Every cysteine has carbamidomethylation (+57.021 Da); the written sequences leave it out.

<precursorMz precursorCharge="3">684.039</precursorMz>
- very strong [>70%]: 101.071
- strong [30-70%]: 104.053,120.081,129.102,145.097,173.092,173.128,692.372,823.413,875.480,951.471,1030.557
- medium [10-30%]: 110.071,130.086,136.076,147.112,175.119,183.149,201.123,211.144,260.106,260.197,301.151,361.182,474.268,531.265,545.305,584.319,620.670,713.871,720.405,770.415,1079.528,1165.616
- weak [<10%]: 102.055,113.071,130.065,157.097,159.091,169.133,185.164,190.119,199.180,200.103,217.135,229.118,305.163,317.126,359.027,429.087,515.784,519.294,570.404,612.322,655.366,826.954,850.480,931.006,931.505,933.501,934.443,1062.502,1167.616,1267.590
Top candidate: TAQPIIGTTHPSIVDCVLK (confidence 99%)
Calculated mass: 2049.0929 Da; Matched intensity: 42%; Source protein: Armadillo-like helical domain containing protein 1 (ARMH1, Q6PIY5); Position in protein: 211-229; Protein's organism: Homo sapiens; Neutral mass: 2049.095 Da; Residues the ladder does not order: T1-A2, G7-T9, S12-D15, C16-V17
Marked peaks: y(1) at 147.112, y(2) at 260.197, y(4) at 519.294, y(8) at 933.501, y(9) at 1030.557, y(9)++ at 515.784, y(10) at 1167.616, y(13)++ at 713.871, y(14)++ at 770.415, y(15)++ at 826.954, y(16)++ at 875.480, b(2) at 173.092, b(3) at 301.151, y(1)-H2O at 129.102, y(1)-NH3 at 130.086, a(2) at 145.097, imm(Q) at 101.071, imm(H) at 110.071

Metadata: organism=Homo sapiens. Experimental condition: material: ejaculated spermatozoa. The protein sample was treated with trypsin for digestion. Acquired with HCD fragmentation.